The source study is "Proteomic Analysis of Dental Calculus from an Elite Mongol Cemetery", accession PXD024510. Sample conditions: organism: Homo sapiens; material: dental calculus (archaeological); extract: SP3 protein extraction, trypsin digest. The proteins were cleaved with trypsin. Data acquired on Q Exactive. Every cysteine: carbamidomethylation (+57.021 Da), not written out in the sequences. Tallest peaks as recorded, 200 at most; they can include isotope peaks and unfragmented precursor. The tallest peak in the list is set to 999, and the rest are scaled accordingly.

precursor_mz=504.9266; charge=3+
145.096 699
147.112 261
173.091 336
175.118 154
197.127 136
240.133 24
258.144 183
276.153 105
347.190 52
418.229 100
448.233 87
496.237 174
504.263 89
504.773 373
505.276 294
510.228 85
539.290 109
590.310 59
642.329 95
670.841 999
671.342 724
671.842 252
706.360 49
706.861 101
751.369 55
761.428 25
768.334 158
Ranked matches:
#1 TAGPLRDPDTAAAEK: 99%
PTMs: none
Chemical formula: C63H105N19O24
Precursor error: -0.0 ppm
Intensity explained: 68%
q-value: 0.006
Neutral mass: 1511.758 Da
Order not shown by the fragments: P4-D9, T10-A11
Peak labels:
ion	m/z
a2	145.096
y1	147.112
b2	173.091
y2-H2O	258.144
y2	276.153
y3	347.190
y4	418.229
y6	590.310
y12++	642.329
y13++	670.841
y13++ isotope	671.342
y13++ 2nd isotope	671.842
y14++	706.360